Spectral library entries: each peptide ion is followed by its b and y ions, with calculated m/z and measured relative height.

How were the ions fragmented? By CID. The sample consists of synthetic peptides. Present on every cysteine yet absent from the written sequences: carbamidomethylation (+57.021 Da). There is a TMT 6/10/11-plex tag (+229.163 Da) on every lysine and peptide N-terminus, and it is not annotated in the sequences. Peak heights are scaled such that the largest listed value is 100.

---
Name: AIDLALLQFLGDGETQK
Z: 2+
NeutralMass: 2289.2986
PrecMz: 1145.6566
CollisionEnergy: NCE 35
mz: [376.28, 414.29, 504.33, 529.32, 605.38, 642.40, 713.44, 732.90, 734.42, 791.45, 826.52, 881.50, 906.47, 939.01, 939.61, 963.49, 995.56, 1067.67, 1076.58, 1214.73, 1223.65, 1327.82, 1351.71, 1384.84, 1464.79, 1499.87, 1577.87, 1648.91, 1685.93, 1761.99, 1877.02, 1915.04]
intensity: [17.4, 8.7, 7.2, 79.7, 20.3, 24.6, 53.6, 2.9, 4.3, 100.0, 55.1, 4.3, 30.4, 2.9, 56.5, 79.7, 2.9, 60.9, 39.1, 33.3, 47.8, 31.9, 27.5, 13.0, 27.5, 36.2, 20.3, 7.2, 8.7, 18.8, 2.9, 5.8]
ann: ["y1", "b2", "y2", "b3", "y3", "b4", "b5", "y11^2", "y4", "y5", "b6", "y14^2", "y6", "y15^2", "b7", "y7", "y16^2", "b8", "y8", "b9", "y9", "b10", "y10", "b11", "y11", "b12", "y12", "y13", "b14", "y14", "y15", "b16"]

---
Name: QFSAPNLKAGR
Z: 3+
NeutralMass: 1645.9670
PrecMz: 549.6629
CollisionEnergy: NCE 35
mz: [175.12, 232.14, 303.18, 330.72, 358.23, 387.26, 444.28, 492.81, 505.30, 528.33, 571.85, 592.33, 645.38, 660.44, 663.37, 672.91, 708.42, 736.93, 760.42, 773.52, 874.46, 887.56, 984.62, 987.55, 1055.65, 1142.68, 1289.75]
intensity: [6.0, 2.0, 4.0, 13.0, 28.0, 7.0, 2.0, 42.0, 14.0, 22.0, 26.0, 20.0, 100.0, 6.0, 51.0, 50.0, 27.0, 62.0, 5.0, 2.0, 11.0, 3.0, 15.0, 5.0, 1.0, 3.0, 2.0]
ann: ["y1", "y2", "y3", "y4^2", "b1", "y5^2", "y6^2", "y7^2", "b2", "y8^2", "y9^2", "b3", "y10^2", "y4", "b4", "b8^2", "b9^2", "b10^2", "b5", "y5", "b6", "y6", "y7", "b7", "y8", "y9", "y10"]

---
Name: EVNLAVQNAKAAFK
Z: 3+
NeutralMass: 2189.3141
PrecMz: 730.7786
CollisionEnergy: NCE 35
mz: [359.21, 376.28, 458.28, 511.84, 523.34, 547.36, 572.32, 594.38, 604.38, 665.42, 668.41, 685.41, 717.95, 753.46, 756.45, 763.46, 798.98, 810.01, 834.50, 855.51, 867.03, 908.03, 916.56, 983.57, 1022.68, 1093.71, 1097.62, 1168.65, 1207.76, 1335.81, 1434.88, 1505.92, 1525.91]
intensity: [38.0, 36.0, 24.0, 20.0, 43.0, 35.0, 47.0, 50.0, 26.0, 73.0, 49.0, 49.0, 33.0, 54.0, 67.0, 100.0, 64.0, 37.0, 64.0, 45.0, 78.0, 52.0, 93.0, 24.0, 24.0, 9.0, 15.0, 13.0, 11.0, 9.0, 3.0, 2.0, 1.0]
ann: ["b1", "y1", "b2", "y5^2", "y2", "y6^2", "b3", "y3", "y7^2", "y4", "y8^2", "b4", "y9^2", "y10^2", "b5", "b10^2", "b11^2", "y11^2", "b12^2", "b6", "y12^2", "b13^2", "y13^2", "b7", "y5", "y6", "b8", "b9", "y7", "y8", "y9", "y10", "b10"]